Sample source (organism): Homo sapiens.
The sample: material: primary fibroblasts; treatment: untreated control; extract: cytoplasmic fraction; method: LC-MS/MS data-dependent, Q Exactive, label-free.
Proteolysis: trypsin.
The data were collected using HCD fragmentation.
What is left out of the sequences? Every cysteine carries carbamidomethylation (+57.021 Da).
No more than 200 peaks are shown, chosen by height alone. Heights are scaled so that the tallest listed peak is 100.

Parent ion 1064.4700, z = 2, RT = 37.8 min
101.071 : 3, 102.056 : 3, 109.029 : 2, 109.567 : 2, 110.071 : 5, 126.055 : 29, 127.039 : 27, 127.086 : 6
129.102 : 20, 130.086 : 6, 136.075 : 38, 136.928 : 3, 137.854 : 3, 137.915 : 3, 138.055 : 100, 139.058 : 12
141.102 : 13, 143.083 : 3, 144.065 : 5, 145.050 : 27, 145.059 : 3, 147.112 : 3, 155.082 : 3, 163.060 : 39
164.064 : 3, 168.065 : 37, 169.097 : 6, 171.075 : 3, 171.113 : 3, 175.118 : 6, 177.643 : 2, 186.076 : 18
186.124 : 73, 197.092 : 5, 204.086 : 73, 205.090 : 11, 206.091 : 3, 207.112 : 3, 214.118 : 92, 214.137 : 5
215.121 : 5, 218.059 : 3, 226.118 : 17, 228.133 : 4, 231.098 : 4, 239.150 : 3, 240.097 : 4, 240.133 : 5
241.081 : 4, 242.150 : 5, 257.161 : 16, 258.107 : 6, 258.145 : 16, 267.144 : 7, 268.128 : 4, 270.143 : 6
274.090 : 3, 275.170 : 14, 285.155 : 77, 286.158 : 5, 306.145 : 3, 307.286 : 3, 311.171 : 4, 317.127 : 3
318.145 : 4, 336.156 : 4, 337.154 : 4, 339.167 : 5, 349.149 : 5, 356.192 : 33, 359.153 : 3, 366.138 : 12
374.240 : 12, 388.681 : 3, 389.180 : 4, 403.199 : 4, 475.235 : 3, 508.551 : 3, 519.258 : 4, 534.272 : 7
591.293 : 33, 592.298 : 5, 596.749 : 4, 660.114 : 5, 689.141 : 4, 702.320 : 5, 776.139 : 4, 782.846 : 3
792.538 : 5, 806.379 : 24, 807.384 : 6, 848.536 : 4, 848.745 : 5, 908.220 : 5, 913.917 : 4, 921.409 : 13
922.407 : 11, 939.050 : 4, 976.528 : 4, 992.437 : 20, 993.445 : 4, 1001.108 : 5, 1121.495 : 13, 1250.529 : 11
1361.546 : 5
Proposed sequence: NVAAYTEQEEADSQGCVQK at M+1
Reliability: 90%
Mods: only the fixed ones
Elemental formula: C86H135N25O36S
Cleavages seen: 14 of 18
Source protein: Golgin subfamily A member 4 (GOLGA4, Q13439)
Taxon: Homo sapiens
Measured neutral mass: 2126.925 Da (M+1 peak)
Fragment annotation: 147.112 (y1), 275.170 (y2), 374.240 (y3), 534.272 (y4), 591.293 (y5), 806.379 (y7), 921.409 (y8), 992.437 (y9), 1121.495 (y10), 1250.529 (y11), 214.118 (b2), 285.155 (b3), 356.192 (b4), 519.258 (b5), 129.102 (y1-H2O), 130.086 (y1-NH3), 258.145 (y2-NH3), 702.320 (y6-NH3), 1361.546 (y12-NH3), 197.092 (b2-NH3), 267.144 (b3-H2O), 268.128 (b3-NH3), 339.167 (b4-NH3), 186.124 (a2), 257.161 (a3), 143.083 (AA internal), 171.113 (VA internal), 218.059 (GC internal), 228.133 (VQ internal), 231.098 (TE internal), 240.097 (EQ-H2O internal), 242.150 (VAA internal), 258.107 (EQ internal), 306.145 (AAY internal), 317.127 (GCV internal), 318.145 (AYT-H2O internal), 336.156 (AYT internal), 359.153 (TEQ internal), 101.071 (immonium Q), 102.056 (immonium E), 136.075 (immonium Y), 215.121 (b2 13C), 286.158 (b3 13C), 592.298 (y5 13C), 807.384 (y7 13C), 922.407 (y8 13C), 993.445 (y9 13C)